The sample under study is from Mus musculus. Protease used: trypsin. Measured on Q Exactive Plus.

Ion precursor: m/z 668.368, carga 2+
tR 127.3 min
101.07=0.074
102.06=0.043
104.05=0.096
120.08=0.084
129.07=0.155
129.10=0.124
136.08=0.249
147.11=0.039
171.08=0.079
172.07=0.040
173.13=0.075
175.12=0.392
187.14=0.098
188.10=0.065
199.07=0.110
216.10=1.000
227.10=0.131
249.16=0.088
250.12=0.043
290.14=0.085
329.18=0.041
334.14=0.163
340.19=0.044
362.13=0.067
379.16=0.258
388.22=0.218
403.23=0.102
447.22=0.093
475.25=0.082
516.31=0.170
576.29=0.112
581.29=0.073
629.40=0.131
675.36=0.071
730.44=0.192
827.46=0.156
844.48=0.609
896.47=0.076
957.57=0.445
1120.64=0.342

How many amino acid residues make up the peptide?
Peptide length = 11 residues.

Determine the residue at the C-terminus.
Arginine (R).

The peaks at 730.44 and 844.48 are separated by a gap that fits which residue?
A difference of 114.04 is observed; it matches asparagine (N), residue mass 114.04.

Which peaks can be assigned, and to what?
y1+ at 175.12; y2+ at 290.14; y3+ at 403.23; y4+ at 516.31; y5+ at 629.40; y6+ at 730.44; y7+ at 844.48; y8+ at 957.57; y9+ at 1120.64; b2+ at 216.10; b3+ at 379.16; y7-NH3+ at 827.46; b2-NH3+ at 199.07; b3-NH3+ at 362.13; a2+ at 188.10; internal LNT at 329.18; immonium Y at 136.08

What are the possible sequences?
TNYLNTLLLDR
Match probability: 0.99

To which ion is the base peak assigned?
The peak at m/z 216.10 comes from b2+, that is, the first 2 residues (TN), charge 1+.

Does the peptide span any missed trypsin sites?
No, none.